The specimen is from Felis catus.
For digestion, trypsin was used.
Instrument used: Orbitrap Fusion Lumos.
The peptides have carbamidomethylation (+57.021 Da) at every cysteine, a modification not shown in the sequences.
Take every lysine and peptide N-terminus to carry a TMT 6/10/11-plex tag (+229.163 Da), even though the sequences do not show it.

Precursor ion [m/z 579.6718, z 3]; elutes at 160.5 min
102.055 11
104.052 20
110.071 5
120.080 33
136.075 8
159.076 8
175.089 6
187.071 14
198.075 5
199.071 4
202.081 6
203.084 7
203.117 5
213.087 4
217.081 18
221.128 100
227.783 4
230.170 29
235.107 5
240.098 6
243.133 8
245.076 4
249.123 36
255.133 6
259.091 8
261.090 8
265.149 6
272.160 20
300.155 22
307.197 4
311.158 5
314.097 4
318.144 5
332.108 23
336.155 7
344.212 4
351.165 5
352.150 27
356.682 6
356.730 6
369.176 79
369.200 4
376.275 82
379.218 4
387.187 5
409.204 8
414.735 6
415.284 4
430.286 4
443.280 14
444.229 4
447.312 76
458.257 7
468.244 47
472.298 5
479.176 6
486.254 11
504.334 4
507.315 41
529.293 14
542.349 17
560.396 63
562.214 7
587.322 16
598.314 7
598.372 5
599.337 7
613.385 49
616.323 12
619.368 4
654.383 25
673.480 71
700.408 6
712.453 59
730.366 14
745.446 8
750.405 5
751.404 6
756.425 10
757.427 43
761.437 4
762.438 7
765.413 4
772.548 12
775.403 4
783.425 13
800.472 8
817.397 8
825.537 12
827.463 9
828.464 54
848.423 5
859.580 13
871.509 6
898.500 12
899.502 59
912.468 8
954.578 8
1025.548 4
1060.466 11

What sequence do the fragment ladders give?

Neutral mass 1735.994 Da (precursor m/z 579.6718, 3+).

y ladder, read from the C-terminal end, beginning with water plus a proton (19.018):
y1 376.275: +357.257 = K(+229.16)
y2 507.315: +131.040 = M
y3 654.383: +147.068 = F
y4 783.425: +129.042 = E
y5 912.468: +129.043 = E
y6 1025.548: +113.080 = L/I
How far from the last y ion to MH+? 711.45 = a gap (residues unknown)

In the b series, reading runs from the N-terminus and begins at a proton (1.007):
b1 344.212: +343.205 = N with the terminal +229.16
b2 443.280: +99.068 = V
b3 542.349: +99.069 = V
b4 613.385: +71.036 = A
b5 712.453: +99.068 = V
b6 825.537: +113.084 = L/I
b7 954.578: +129.041 = E

The match is NVVAVLEEFMK (calculated mass 1735.995 Da). Caveat: nothing in these steps tells L from I.

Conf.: 0.99
Fragment matches:
y1+	376.275
y2+	507.315
y3+	654.383
y4+	783.425
y5+	912.468
y6+	1025.548
b1+	344.212
b2+	443.280
b3+	542.349
b4+	613.385
b5+	712.453
b6+	825.537
b7+	954.578
y4-H2O+	765.413
a2+	415.284
E immonium	102.055
M immonium	104.052
F immonium	120.080
tag ion	230.170